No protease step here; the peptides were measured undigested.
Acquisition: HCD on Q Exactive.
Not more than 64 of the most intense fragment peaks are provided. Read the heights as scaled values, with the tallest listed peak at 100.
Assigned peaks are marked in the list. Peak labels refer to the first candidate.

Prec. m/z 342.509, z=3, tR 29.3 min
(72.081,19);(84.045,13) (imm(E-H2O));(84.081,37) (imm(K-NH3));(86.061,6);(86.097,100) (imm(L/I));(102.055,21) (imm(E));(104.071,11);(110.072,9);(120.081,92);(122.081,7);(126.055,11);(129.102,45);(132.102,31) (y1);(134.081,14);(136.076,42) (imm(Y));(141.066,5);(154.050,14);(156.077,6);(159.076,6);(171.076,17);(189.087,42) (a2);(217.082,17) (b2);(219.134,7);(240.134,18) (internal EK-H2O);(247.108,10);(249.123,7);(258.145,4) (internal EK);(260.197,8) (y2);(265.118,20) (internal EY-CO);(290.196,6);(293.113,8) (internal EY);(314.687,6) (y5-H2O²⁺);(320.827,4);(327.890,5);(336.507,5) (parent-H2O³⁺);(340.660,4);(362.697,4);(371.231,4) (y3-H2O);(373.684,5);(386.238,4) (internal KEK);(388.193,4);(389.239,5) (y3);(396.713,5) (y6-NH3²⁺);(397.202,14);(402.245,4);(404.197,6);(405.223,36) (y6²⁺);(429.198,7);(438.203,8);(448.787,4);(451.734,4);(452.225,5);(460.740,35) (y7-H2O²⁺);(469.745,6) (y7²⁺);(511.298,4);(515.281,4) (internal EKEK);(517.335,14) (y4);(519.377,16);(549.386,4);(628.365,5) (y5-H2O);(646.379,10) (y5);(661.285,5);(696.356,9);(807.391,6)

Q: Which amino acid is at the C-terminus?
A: L/I, leucine or isoleucine.

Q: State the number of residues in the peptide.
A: The peptide has 8 residues.

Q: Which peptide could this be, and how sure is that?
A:
#1 SEYEKEKL (confidence 99%)

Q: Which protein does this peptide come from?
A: 60 kDa heat shock protein, mitochondrial (HSPD1, P10809), residues 383 to 390.

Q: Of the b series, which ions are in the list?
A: b2.

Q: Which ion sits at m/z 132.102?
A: m/z 132.102 corresponds to y1, i.e. the last residue (L), charge 1+.